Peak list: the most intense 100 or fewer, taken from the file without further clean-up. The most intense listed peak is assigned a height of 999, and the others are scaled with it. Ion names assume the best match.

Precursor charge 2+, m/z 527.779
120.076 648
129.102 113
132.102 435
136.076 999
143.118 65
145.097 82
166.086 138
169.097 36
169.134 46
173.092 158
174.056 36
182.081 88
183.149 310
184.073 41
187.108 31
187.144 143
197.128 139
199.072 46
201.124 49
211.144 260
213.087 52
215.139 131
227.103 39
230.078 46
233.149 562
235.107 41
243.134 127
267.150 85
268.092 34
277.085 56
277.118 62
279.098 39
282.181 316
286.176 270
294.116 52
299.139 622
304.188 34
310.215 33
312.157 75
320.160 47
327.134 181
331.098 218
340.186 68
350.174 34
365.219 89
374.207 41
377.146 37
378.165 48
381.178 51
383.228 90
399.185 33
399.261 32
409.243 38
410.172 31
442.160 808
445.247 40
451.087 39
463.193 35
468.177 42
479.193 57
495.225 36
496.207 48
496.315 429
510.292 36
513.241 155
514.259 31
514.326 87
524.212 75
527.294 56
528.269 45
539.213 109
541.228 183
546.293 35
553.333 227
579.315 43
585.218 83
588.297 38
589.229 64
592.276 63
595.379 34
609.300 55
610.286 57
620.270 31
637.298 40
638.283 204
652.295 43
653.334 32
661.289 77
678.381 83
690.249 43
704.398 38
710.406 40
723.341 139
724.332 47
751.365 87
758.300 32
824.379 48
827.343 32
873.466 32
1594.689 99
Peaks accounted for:
* 132.102 = y1 +L
* 233.149 = y2 +T
* 304.188 = y3 +A
* 514.326 = y5 +PI
* 327.134 = b2 +YY
* 442.160 = b3 +D
* 541.228 = b4 +V
* 638.283 = b5 +P
* 751.365 = b6 +I
* 215.139 = y2-H2O
* 286.176 = y3-H2O
* 399.261 = y4-H2O
* 496.315 = y5-H2O
* 595.379 = y6-H2O
* 710.406 = y7-H2O
* 873.466 = y8-H2O
* 620.270 = b5-H2O
* 299.139 = a2
* 610.286 = a5
* 145.097 = internal AT-CO
* 169.134 = internal VP-CO
* 173.092 = internal AT
* 183.149 = internal PI-CO
* 197.128 = internal VP
* 211.144 = internal PI
* 279.098 = internal YD
* 282.181 = internal PIA
* 310.215 = internal VPI
* 312.157 = internal DVP
* 378.165 = internal YDV
* 383.228 = internal PIAT
* 136.076 = imm. Y
ID: YYDVPIATL
How sure: near certain, 99%
Intensity explained: 58%
Cleavages seen: 7 of 8
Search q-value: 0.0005

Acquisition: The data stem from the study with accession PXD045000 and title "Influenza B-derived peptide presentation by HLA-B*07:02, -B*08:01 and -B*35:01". Derived from Homo sapiens. The sample: strain: C1R.B*35:01; material: B-lymphoblastoid cells; genotype: transfected with HLA-B*35:01; treatment: uninfected; extract: HLA class I peptides immunopurified with W6/32 antibody; fraction: pool 7. Enzyme: none (no digestion step). The mass spectrometer used for acquisition was Q Exactive.